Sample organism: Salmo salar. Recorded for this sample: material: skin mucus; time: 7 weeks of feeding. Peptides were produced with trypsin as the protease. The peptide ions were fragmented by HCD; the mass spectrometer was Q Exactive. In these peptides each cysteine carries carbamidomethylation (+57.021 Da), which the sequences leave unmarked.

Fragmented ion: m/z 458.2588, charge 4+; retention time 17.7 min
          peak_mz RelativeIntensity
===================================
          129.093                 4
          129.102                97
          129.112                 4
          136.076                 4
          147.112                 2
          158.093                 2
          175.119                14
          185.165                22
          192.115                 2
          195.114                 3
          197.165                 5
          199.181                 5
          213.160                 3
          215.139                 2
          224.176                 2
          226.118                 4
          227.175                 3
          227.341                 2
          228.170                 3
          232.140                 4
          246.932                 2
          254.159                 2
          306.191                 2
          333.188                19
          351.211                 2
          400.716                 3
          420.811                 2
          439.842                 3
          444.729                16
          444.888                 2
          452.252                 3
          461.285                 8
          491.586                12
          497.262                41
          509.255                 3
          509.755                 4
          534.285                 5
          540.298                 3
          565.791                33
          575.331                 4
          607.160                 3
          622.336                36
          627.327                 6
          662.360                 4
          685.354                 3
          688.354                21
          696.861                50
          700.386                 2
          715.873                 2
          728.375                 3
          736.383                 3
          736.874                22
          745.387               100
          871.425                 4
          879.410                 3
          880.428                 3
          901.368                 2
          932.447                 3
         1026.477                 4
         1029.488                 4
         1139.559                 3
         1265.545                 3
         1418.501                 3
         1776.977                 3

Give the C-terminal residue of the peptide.
R, arginine.

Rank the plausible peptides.
IVKPPRLFGCSNKTGR
Assignment confidence: firm

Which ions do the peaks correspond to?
{"129.112": "immonium R", "158.093": "y1-NH3+", "175.119": "y1+", "185.165": "a2+", "195.114": "int PP", "213.160": "b2+", "228.170": "int VK", "232.140": "y2+", "254.159": "int PR", "333.188": "y3+", "351.211": "int PPR", "461.285": "y4+", "497.262": "y13+++", "575.331": "y5+", "662.360": "y6+", "688.354": "y12-NH3++", "696.861": "y12++", "736.383": "y13-H2O++", "736.874": "y13-NH3++", "745.387": "y13++", "879.410": "y8+", "1026.477": "y9+", "1139.559": "y10+"}

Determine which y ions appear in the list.
y1, y2, y3, y4, y5, y6, y8, y9, y10, y12 and y13.

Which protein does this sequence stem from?
Gelsolin (LOC106584171, A0A1S3PAL0), residues 604 to 619.

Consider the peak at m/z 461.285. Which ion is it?
m/z 461.285 is assigned as y4+, that is, the last 4 residues (KTGR), charge 1+.

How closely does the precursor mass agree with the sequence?
Calc. m/z 458.2596, error -1.8 ppm.